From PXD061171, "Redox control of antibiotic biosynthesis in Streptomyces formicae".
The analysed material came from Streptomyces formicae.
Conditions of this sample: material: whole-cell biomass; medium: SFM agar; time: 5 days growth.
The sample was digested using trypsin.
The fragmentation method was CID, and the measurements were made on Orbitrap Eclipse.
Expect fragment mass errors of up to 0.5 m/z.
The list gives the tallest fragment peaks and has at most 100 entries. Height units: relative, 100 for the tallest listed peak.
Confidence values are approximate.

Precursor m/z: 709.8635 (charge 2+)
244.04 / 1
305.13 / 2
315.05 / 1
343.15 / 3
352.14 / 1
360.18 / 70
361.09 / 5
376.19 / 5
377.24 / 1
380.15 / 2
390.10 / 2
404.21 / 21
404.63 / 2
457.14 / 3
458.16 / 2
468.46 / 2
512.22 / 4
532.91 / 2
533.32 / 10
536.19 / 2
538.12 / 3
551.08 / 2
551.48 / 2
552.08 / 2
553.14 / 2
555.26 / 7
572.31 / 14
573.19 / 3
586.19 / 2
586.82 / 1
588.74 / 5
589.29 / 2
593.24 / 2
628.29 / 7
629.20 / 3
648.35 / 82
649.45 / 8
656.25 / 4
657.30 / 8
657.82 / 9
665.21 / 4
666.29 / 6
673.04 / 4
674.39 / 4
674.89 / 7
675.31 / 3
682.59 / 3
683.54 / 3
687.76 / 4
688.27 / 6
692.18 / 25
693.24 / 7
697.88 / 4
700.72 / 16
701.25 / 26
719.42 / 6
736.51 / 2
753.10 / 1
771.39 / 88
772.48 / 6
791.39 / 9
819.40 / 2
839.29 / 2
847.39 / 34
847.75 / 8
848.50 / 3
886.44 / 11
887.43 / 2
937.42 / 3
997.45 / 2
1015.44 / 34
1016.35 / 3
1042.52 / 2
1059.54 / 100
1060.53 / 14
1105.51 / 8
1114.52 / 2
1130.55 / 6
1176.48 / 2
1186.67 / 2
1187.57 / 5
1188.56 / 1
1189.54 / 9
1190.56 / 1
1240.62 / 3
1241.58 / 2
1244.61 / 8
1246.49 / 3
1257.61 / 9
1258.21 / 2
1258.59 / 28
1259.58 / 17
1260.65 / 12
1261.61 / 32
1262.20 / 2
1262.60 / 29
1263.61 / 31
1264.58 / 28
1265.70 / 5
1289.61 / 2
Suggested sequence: (+304.21)-VEDAQPDAGGR
Match confidence: 0.99
Mods: a TMTpro tag on the N-terminus; Molecular formula: C52[13C]7H96N16[15N]2O22; Matched intensity: 55%; Bonds covered: 9 of 10; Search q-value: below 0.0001; Observed mass: 1417.712 Da; Residues whose order the peaks leave open: P6-D7
Identified fragments: 360.18 y4; 572.31 y6; 771.39 y8; 886.44 y9; 1015.44 y10; 404.21 b1; 533.32 b2; 648.35 b3; 719.42 b4; 847.39 b5; 1059.54 b7; 1130.55 b8; 1187.57 b9; 1244.61 b10; 343.15 y4-NH3; 457.14 y5-H2O; 555.26 y6-NH3; 700.72 prec-H2O++; 361.09 y4 isotope; 573.19 y6 isotope; 649.45 b3 isotope; 772.48 y8 isotope; 887.43 y9 isotope; 1016.35 y10 isotope; 1060.53 b7 isotope; 1188.56 b9 isotope